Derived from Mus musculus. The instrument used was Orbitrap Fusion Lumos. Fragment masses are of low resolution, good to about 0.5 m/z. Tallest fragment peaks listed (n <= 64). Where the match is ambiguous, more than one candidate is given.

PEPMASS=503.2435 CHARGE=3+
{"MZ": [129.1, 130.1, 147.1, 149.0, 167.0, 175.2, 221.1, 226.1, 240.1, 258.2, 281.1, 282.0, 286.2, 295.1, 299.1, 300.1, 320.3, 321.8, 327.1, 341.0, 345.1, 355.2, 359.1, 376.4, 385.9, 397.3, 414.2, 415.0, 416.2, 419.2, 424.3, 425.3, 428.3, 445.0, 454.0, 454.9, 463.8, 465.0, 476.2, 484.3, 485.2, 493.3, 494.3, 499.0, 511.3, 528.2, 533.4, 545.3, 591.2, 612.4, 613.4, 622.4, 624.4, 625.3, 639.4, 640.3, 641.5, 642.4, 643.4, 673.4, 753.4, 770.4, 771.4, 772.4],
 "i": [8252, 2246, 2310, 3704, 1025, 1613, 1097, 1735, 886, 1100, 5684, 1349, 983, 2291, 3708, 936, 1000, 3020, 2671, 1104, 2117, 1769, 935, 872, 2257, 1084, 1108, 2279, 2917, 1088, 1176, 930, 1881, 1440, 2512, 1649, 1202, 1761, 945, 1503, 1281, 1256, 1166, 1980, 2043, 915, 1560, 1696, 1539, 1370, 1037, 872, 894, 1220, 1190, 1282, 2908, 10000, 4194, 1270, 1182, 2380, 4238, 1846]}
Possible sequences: no peptide assigned
Precursor neutral mass: 1506.709 Da